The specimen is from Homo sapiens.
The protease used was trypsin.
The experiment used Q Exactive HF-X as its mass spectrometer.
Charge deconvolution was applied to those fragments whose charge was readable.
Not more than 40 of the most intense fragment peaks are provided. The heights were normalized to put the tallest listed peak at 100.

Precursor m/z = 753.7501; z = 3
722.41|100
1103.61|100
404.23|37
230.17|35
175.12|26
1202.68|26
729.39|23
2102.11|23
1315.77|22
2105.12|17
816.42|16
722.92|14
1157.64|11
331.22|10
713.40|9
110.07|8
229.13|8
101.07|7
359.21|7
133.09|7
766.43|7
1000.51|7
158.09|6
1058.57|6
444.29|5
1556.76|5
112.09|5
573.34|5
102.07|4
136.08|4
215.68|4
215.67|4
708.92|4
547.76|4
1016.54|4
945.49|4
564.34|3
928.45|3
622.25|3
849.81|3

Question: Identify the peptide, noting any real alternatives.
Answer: {"[TMT6plex]-EAK[TMT6plex]NSDVLQSPLDSAAR": 0.99}

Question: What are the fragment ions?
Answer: 101.07 imm Q, 112.09 imm R-NH3, 158.09 y1-NH3, 175.12 y1, 229.13 y2-NH3, 230.17 whole tag, 331.22 a1, 359.21 b1, 404.23 y4, 713.40 b9-H2O 2+, 729.39 y7, 816.42 y8, 1103.61 b6, 1202.68 b7, 1315.77 b8

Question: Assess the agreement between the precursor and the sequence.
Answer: Calc. m/z 753.7497, error +0.6 ppm.

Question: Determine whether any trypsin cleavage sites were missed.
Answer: n = 1; after K3.

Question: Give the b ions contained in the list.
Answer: b1, b6, b7 and b8.

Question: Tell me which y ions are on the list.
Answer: y1, y4, y7 and y8.